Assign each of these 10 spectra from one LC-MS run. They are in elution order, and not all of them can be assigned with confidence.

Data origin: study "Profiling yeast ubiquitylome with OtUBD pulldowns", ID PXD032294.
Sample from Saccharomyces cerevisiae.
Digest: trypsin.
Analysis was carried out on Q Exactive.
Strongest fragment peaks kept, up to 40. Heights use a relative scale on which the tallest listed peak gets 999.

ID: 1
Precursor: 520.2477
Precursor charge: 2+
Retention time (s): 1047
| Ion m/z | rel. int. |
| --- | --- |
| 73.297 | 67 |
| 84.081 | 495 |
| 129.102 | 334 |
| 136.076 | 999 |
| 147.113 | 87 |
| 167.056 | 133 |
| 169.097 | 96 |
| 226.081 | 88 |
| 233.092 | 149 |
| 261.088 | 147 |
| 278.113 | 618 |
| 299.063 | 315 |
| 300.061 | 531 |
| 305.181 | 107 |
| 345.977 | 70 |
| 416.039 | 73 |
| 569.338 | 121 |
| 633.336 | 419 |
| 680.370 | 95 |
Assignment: YNEPNM(ox)KK
Conf.: 75%
Peak annotations: 84.08 imm(K-NH3), 129.10 y1-H2O, 136.08 imm(Y), 147.11 y1, 261.09 b2-NH3, 278.11 b2, 569.34 y5-CH4SO, 633.34 y5

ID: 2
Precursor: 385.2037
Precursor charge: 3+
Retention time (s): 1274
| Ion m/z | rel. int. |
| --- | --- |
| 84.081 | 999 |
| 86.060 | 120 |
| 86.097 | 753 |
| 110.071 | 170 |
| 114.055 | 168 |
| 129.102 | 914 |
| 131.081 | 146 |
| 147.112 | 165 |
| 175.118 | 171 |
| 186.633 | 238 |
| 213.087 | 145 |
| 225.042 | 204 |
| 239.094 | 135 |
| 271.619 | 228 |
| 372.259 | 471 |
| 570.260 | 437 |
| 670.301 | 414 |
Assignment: (ac)-ANRGEPDPKK
Conf.: 75%
Peak annotations: 84.08 imm(K-NH3), 86.06 a1, 114.06 b1, 129.10 y1-H2O, 147.11 y1, 186.63 y3^2, 372.26 y3, 570.26 b5

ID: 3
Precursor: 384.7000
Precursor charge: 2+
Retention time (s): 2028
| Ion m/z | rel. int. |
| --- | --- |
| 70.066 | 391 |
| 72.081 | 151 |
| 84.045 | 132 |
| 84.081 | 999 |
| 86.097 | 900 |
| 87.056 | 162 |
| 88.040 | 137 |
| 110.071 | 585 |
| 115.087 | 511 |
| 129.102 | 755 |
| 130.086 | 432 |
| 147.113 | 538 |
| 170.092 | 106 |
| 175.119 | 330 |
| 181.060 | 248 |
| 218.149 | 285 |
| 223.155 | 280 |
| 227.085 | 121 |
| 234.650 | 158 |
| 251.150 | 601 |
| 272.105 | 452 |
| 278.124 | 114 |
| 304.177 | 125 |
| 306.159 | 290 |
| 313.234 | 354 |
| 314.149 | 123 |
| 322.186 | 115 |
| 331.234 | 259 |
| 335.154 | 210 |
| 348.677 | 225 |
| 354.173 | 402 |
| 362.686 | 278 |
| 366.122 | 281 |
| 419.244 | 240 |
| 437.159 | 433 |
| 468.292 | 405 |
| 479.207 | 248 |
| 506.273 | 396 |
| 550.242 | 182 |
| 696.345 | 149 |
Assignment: none found

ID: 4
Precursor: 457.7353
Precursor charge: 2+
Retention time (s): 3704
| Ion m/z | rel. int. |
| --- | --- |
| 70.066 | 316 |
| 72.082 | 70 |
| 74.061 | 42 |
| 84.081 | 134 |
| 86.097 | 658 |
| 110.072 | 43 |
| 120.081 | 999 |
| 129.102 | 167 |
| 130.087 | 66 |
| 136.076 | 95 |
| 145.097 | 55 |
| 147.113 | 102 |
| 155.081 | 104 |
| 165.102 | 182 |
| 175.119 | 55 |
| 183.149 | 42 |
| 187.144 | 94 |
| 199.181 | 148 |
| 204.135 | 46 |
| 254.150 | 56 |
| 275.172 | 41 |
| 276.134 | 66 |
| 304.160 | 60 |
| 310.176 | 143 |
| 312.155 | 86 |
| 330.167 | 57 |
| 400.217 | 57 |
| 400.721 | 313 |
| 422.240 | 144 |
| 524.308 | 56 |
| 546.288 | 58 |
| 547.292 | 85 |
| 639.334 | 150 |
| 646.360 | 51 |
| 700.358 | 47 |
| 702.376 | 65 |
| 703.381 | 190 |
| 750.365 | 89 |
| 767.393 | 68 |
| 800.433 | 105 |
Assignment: FQDTLYK
Conf.: 90%
Peak annotations: 74.06 imm(T), 84.08 imm(K-NH3), 86.10 imm(L/I), 120.08 imm(F), 129.10 y1-H2O, 130.09 y1-NH3, 136.08 imm(Y), 147.11 y1, 276.13 b2, 310.18 y2, 312.16 int. DTL-H2O, 330.17 int. DTL, 524.31 y4, 639.33 y5, 750.37 y6-NH3, 767.39 y6

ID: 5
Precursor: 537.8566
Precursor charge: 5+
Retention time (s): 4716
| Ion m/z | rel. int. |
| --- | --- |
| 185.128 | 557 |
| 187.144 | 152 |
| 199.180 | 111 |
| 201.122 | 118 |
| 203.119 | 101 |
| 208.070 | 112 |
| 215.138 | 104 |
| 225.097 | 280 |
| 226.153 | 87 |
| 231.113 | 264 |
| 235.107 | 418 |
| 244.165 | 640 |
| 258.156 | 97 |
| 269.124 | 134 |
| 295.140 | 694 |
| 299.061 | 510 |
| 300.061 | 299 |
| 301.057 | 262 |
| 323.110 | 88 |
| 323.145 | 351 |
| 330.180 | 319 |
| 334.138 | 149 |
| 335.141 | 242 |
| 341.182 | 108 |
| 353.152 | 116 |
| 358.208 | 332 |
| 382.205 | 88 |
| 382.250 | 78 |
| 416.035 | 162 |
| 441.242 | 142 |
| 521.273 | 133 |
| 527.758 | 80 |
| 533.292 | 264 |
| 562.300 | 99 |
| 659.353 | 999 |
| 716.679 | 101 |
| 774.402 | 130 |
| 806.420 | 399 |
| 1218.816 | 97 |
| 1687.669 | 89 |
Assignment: no peptide assigned

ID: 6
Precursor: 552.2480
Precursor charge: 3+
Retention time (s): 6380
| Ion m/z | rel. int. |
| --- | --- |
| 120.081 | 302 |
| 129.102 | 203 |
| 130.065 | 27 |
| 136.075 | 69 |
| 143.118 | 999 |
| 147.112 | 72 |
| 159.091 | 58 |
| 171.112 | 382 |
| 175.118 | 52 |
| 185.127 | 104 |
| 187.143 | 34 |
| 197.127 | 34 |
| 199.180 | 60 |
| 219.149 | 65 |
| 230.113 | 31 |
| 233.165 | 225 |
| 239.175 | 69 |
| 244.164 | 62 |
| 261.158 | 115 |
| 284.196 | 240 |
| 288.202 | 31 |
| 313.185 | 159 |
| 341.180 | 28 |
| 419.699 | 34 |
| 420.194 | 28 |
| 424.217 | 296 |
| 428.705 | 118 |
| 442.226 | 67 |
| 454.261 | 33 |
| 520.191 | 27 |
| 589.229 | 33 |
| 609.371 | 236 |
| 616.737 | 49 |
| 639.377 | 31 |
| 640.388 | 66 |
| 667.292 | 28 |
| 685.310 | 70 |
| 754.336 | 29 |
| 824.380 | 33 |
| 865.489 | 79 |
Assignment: unassigned

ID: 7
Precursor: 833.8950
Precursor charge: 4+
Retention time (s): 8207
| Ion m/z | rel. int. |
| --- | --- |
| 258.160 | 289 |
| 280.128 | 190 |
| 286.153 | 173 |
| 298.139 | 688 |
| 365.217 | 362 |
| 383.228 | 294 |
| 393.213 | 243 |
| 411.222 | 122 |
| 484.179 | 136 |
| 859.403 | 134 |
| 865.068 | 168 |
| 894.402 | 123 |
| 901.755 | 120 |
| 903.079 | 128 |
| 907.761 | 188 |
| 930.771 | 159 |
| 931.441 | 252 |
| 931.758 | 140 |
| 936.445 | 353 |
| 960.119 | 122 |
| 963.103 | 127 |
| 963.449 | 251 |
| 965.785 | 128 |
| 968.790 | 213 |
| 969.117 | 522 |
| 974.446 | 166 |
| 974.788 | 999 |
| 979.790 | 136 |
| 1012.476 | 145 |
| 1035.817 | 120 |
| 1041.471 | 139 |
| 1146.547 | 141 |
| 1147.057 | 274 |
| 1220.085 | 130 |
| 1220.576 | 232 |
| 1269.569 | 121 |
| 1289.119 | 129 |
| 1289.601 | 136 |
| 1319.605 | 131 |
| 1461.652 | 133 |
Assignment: no confident match

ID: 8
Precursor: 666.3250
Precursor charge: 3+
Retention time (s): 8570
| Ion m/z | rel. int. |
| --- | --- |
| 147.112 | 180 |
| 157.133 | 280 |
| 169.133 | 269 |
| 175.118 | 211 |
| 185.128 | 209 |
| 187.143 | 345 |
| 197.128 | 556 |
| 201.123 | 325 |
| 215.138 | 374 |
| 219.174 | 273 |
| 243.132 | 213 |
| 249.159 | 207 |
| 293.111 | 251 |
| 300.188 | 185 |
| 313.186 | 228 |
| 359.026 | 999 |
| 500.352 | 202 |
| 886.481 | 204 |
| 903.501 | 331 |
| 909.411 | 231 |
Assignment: no reliable match

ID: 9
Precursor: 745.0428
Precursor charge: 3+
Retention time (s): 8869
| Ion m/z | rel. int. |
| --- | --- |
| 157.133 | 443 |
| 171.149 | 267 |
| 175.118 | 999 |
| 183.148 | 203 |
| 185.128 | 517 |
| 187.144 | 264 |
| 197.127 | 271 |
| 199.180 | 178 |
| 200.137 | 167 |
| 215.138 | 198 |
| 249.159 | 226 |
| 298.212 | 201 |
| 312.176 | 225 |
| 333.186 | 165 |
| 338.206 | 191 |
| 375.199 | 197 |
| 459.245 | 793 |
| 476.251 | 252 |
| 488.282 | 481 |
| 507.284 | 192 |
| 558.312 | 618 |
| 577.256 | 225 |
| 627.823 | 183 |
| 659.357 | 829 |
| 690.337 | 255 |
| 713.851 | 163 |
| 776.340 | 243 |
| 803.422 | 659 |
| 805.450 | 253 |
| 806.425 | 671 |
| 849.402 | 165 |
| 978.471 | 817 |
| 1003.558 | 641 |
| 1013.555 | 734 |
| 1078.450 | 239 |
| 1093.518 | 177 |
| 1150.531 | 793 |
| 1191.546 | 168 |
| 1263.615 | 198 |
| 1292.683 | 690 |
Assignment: unidentified

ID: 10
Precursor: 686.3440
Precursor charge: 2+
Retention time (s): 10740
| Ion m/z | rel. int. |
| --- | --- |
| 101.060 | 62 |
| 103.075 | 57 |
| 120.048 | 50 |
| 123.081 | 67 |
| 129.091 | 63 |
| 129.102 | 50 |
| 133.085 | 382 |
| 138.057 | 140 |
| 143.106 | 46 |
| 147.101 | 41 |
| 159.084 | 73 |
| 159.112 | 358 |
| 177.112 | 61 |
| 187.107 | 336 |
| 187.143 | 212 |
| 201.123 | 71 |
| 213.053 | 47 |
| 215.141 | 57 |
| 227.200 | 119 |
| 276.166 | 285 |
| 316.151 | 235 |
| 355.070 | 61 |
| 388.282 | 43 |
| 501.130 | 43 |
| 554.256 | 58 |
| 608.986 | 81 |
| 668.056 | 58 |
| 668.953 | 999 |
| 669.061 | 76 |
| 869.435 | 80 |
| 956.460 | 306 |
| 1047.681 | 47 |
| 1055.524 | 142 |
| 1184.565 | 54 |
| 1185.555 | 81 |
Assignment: unidentified